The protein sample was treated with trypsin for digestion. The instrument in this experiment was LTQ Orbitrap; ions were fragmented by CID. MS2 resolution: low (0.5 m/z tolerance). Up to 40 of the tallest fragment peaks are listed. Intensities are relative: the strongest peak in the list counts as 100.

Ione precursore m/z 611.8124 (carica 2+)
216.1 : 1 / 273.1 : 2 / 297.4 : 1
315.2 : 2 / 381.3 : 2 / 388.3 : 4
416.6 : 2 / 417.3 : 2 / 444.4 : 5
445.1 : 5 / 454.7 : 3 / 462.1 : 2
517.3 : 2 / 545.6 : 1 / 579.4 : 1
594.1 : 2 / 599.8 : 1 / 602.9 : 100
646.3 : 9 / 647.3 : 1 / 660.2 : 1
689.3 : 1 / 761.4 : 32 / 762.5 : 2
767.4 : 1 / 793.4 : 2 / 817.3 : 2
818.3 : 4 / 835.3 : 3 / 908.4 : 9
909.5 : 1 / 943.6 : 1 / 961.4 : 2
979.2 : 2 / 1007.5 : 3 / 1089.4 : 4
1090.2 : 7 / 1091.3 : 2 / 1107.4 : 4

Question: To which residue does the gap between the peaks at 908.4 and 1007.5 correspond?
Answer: Taking the difference yields 99.1, in agreement with valine (V), residue mass 99.1.

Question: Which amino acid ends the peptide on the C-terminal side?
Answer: Proline [P].

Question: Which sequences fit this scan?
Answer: QSVFPFESGKP
Match probability: 0.99

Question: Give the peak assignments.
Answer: 315.2: b3, 388.3: y4, 444.4: b4-H2O, 454.7: y8++, 462.1: b4, 602.9: parent-H2O++, 646.3: y6-H2O, 761.4: y7, 762.5: y7 isotope, 817.3: b7-H2O, 818.3: b7-NH3, 835.3: b7, 908.4: y8, 909.5: y8 isotope, 1007.5: y9, 1089.4: b10-H2O, 1107.4: b10